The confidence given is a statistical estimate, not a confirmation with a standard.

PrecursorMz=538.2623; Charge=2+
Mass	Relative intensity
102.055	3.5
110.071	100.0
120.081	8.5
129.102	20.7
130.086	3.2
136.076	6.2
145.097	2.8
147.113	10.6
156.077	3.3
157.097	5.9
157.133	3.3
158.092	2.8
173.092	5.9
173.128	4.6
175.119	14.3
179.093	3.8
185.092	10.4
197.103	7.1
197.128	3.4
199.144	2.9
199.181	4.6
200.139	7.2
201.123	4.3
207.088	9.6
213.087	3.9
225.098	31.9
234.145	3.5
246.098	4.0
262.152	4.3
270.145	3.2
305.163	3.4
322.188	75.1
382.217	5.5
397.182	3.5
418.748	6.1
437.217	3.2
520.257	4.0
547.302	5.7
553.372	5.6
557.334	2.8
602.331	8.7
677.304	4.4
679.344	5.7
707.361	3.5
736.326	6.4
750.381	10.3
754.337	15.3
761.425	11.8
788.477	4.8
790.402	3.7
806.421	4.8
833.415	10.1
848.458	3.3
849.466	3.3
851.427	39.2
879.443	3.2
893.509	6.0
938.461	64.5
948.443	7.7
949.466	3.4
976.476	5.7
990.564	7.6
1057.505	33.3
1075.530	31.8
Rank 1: HSAITEDFR (0.75)
Annotated peaks: imm E at 102.055, imm H at 110.071, imm F at 120.081, y1-NH3 at 158.092, y1 at 175.119, a2 at 197.103, b2-H2O at 207.088, b2 at 225.098, y2-NH3 at 305.163, y2 at 322.188, y3 at 437.217, b7-H2O at 736.326, b7 at 754.337, y7-H2O at 833.415, y7 at 851.427, y8 at 938.461

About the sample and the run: Sample origin: Nicotiana benthamiana. Recorded for this sample: material: leaf nuclear fractions and isolated Cajal bodies; extract: fluorescence-activated sorted nuclei and particles, crosslink reversed; method: label-free, Orbitrap Exploris 480, top20 HCD; pooled peak list. Proteolysis: trypsin. Multiply charged fragments may be listed at their singly charged m/z, since the data were charge-deconvoluted.